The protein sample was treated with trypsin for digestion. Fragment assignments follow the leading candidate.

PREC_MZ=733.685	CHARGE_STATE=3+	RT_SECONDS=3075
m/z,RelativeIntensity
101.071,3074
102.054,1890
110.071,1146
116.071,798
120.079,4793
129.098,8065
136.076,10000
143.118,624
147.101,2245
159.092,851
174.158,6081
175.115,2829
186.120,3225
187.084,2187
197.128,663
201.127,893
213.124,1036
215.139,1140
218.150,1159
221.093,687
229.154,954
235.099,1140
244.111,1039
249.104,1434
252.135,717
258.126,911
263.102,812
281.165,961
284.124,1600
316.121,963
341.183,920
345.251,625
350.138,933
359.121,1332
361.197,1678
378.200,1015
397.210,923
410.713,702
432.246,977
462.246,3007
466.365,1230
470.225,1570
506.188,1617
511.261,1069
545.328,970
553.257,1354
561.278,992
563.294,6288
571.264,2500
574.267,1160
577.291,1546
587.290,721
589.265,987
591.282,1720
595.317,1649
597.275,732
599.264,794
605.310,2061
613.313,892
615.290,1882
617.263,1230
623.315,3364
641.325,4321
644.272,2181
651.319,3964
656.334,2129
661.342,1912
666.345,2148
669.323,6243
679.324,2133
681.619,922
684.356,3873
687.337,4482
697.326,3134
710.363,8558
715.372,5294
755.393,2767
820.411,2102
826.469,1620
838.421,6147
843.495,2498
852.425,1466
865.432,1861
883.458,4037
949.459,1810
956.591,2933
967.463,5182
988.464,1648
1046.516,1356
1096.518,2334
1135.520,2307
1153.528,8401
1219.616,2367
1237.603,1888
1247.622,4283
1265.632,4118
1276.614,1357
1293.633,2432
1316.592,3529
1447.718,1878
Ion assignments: 101.071 Imm-Q | 102.054 Imm-E | 120.079 Imm-F | 136.076 Imm-Y | 159.092 Imm-W | 252.135 b2-18 | 341.183 b3 | 350.138 int. YGE | 361.197 y2 | 378.200 b7^2 | 410.713 y6-18^2 | 462.246 y3 | 470.225 b4 | 553.257 b5-18 | 563.294 y4 | 666.345 b6-18 | 684.356 b6 | 710.363 y5 | 755.393 b7 | 820.411 y6-18 | 838.421 y6 | 883.458 b8 | 949.459 y7-18 | 967.463 y7 | 1046.516 b9 | 1135.520 y9-18 | 1153.528 y9 | 1316.592 y10
Best hit: (+26)-DKAETLAQYGEEQFTTWR, good, 85%; something unlisted, speculative, 15%
Calculated mass: 2198.0280 Da
Bonds covered: 12 of 17
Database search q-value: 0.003
Measured neutral mass: 2198.033 Da
Order taken from the database: D1-A3, T5-L6, G10-E11, W17-R18